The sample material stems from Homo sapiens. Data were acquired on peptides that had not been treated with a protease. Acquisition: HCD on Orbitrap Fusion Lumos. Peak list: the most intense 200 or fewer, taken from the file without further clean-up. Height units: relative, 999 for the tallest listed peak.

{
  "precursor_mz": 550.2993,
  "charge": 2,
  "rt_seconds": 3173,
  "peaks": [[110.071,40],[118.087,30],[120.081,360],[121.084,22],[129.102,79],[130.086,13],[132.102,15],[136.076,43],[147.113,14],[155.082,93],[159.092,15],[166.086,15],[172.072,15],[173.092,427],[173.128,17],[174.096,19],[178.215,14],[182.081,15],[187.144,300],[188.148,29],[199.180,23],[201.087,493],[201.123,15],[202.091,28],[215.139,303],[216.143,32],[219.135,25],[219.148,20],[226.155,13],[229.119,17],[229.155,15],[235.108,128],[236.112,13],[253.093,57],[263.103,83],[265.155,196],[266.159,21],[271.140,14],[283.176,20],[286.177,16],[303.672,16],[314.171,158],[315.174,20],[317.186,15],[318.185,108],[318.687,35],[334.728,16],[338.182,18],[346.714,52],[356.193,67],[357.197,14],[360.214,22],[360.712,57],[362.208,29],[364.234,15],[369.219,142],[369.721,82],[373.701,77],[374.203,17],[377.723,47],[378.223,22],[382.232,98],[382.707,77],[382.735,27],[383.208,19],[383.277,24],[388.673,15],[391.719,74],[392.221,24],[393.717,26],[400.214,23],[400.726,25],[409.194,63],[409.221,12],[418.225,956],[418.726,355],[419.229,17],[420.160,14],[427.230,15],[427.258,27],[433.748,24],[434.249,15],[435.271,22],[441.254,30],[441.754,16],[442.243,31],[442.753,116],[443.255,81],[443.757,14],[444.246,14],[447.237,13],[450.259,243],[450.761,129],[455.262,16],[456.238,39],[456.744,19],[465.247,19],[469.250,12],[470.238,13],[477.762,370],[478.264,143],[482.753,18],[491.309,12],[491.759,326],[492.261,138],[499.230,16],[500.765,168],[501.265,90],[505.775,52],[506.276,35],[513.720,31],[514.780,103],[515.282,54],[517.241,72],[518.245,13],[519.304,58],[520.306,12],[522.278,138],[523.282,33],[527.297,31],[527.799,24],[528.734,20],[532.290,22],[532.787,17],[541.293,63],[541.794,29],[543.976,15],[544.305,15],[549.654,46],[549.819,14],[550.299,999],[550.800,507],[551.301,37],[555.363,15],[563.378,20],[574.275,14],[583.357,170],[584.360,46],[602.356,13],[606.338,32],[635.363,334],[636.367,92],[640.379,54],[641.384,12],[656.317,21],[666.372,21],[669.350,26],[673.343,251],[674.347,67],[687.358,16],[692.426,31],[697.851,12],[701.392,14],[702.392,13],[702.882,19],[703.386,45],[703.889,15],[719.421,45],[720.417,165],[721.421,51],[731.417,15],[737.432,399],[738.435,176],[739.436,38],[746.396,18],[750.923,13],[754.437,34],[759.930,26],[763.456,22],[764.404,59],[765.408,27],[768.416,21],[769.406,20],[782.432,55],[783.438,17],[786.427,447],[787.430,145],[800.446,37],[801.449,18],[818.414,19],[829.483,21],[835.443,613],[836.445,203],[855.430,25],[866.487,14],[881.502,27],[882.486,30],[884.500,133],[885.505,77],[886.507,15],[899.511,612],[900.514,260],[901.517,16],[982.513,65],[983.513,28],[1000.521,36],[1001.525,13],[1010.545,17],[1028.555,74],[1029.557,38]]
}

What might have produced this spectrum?
AELLRHDFV - 0.99

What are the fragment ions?
110.071 = imm. H | 118.087 = y1 | 120.081 = imm. F | 121.084 = imm. F 13C | 173.092 = a2 | 174.096 = a2 13C | 201.087 = b2 | 202.091 = b2 13C | 235.108 = internal DF-28 | 236.112 = internal DF-28 13C | 253.093 = internal HD | 263.103 = internal DF | 265.155 = y2 | 266.159 = y2 13C | 283.176 = b5-18^2 | 286.177 = a3 | 314.171 = b3 | 315.174 = b3 13C | 360.712 = b6^2 | 383.277 = internal LLR | 393.717 = y6^2 | 409.194 = internal RHD | 409.221 = b7-18^2 | 418.225 = b7^2 | 418.726 = b7^2 13C | 419.229 = b7^2 13C2 | 427.258 = b4 | 441.254 = y7-18^2 | 441.754 = y7-18^2 13C | 450.259 = y7^2 | 450.761 = y7^2 13C | 482.753 = b8-18^2 | 491.759 = b8^2 | 492.261 = b8^2 13C | 499.230 = y4-18 | 505.775 = y8-18^2 | 506.276 = y8-18^2 13C | 514.780 = y8^2 | 515.282 = y8^2 13C | 517.241 = y4 | 518.245 = y4 13C | 522.278 = internal LRHD | 523.282 = internal LRHD 13C | 541.293 = prec-18^2 | 541.794 = prec-18^2 13C | 550.299 = prec^2 | 550.800 = prec^2 13C | 551.301 = prec^2 13C2 | 555.363 = a5 | 583.357 = b5 | 584.360 = b5 13C | 656.317 = y5-17 | 673.343 = y5 | 674.347 = y5 13C | 692.426 = a6 | 703.386 = b6-17 | 720.417 = b6 | 721.421 = b6 13C | 768.416 = y6-18 | 769.406 = y6-17 | 786.427 = y6 | 787.430 = y6 13C | 818.414 = b7-17 | 835.443 = b7 | 836.445 = b7 13C | 881.502 = y7-18 | 882.486 = y7-17 | 899.511 = y7 | 900.514 = y7 13C | 901.517 = y7 13C2 | 982.513 = b8 | 983.513 = b8 13C | 1010.545 = y8-18 | 1028.555 = y8 | 1029.557 = y8 13C
Likely also present: TLFPGKVHSL (2+, m/z 549.82): 132.102 = y1 | 215.139 = b2 | 219.135 = y2 | 356.193 = y3 | 362.208 = b3 | 455.262 = y4 | 640.379 = y6 | 737.432 = y7 | 884.500 = y8